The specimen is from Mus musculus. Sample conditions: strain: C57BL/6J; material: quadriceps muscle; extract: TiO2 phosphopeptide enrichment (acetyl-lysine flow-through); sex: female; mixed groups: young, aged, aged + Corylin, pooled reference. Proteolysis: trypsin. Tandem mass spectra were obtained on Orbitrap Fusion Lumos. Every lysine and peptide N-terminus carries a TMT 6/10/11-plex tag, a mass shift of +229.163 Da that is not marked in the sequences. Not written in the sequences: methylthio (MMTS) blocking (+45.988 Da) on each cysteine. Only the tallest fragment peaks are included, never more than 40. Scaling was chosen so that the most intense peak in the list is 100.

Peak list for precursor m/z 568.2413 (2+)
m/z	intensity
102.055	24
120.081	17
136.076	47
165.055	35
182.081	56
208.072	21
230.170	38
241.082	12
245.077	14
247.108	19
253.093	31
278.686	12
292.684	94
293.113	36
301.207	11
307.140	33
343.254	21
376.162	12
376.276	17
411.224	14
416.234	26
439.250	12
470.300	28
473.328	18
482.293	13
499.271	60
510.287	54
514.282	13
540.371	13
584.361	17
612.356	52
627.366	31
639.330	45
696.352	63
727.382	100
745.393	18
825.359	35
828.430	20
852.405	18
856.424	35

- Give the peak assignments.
  182.081 = y1 +Y, 301.207 = b1 +A, 416.234 = b2 +D, 825.359 = b5 +T(ph)LD, 293.113 = y2-H2O, 499.271 = b3-H3PO4, 612.356 = b4-H3PO4, 727.382 = b5-H3PO4, 856.424 = b6-H3PO4, 102.055 = E immonium, 136.076 = Y immonium, 230.170 = intact tag

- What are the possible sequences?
  ADT(ph)LDEY
P(correct): 0.99

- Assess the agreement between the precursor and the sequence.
  Calculated m/z: 568.2415; error: -0.4 ppm.